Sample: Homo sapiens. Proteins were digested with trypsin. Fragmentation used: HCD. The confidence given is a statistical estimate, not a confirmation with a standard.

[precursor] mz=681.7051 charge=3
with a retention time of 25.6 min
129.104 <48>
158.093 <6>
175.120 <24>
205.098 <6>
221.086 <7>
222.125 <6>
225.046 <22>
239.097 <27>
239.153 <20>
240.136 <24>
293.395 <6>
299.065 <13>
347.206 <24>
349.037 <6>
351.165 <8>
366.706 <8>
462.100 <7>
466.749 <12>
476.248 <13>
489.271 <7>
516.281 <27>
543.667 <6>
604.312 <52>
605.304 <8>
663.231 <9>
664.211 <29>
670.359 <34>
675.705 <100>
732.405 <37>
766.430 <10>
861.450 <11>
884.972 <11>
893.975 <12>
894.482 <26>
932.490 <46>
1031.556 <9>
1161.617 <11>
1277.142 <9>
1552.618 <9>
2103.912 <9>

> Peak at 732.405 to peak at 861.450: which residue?
A residue mass of 129.043, that of glutamate (E), matches the observed gap of 129.045.

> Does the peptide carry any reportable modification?
Modifications to report: none.

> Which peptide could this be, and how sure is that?
1) QKEQQLKEVAEKQEATR [0.99]

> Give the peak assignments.
mz,ion
158.093,y1-NH3
175.120,y1
239.153,b2-H2O
240.136,b2-NH3
347.206,y3
366.706,y6++
466.749,y8++
476.248,y4
516.281,y9++
604.312,y5
675.705,parent-H2O+++
732.405,y6
861.450,y7
884.972,y15-H2O++
893.975,y15++
932.490,y8
1031.556,y9

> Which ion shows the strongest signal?
For m/z 675.705, the assignment is parent-H2O+++: the whole peptide after loss of water.

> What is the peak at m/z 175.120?
What appears at m/z 175.120 is y1, namely the last residue (R), charge 1+.